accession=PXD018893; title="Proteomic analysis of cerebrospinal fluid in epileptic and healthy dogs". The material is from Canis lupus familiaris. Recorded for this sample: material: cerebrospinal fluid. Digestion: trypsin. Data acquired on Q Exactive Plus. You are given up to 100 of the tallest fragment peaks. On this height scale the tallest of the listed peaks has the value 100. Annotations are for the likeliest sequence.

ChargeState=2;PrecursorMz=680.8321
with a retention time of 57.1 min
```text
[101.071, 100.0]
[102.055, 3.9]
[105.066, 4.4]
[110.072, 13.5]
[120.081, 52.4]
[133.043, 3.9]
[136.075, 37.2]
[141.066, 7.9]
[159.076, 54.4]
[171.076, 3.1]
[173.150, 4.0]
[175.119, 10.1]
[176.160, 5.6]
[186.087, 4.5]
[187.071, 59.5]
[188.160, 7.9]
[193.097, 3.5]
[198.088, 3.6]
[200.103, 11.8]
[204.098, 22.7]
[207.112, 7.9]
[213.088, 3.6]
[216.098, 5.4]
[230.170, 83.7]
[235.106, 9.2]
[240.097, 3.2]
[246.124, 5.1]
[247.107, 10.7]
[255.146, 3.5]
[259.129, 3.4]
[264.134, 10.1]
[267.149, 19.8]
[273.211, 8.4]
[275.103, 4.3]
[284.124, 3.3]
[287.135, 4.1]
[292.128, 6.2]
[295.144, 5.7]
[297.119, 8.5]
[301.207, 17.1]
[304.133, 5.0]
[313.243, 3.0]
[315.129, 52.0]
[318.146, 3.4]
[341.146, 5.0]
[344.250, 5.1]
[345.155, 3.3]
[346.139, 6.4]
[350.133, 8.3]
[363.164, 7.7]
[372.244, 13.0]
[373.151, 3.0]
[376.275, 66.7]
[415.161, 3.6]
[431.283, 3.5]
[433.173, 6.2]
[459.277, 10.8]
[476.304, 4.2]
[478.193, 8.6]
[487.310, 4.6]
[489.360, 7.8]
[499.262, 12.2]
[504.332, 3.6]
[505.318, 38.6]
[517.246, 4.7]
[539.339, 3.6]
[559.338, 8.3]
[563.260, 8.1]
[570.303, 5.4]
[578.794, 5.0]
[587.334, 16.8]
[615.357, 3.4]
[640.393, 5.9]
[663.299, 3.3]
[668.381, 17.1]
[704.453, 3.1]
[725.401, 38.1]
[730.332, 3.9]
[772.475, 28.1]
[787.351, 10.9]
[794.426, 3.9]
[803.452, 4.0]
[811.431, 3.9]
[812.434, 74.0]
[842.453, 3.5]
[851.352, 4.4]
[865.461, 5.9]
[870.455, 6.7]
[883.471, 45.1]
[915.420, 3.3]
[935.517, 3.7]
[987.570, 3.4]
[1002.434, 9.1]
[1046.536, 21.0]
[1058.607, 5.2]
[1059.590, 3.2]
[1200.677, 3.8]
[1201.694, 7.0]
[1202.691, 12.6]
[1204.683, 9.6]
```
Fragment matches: 376.275 = y1 | 505.318 = y2 | 668.381 = y3 | 725.401 = y4 | 812.434 = y5 | 883.471 = y6 | 1046.536 = y7 | 187.071 = b2 | 315.129 = b3 | 478.193 = b4 | 487.310 = y2-H2O | 794.426 = y5-H2O | 865.461 = y6-H2O | 578.794 = y8-H2O++ | 297.119 = b3-H2O | 159.076 = a2 | 287.135 = a3 | 198.088 = internal ASG-H2O | 200.103 = internal AQ | 207.112 = internal YA-CO | 216.098 = internal ASG | 235.106 = internal YA | 264.134 = internal QY-CO | 292.128 = internal QY | 350.133 = internal GYE | 363.164 = internal AQY | 101.071 = imm. Q | 102.055 = imm. E | 136.075 = imm. Y | 230.170 = cleaved tag
First choice: DAQYASGYEK(+229.16)
Confidence in the match: almost certain
Chemical formula: C57[13C]4H90N13[15N]O21
Calculated monoisotopic mass: 1359.6510 Da
From protein: Complement factor B (CFB, A0A8C0RS56)
Residues: 692-701
Observed mass: 1359.650 Da
Order taken from the database: D1-A2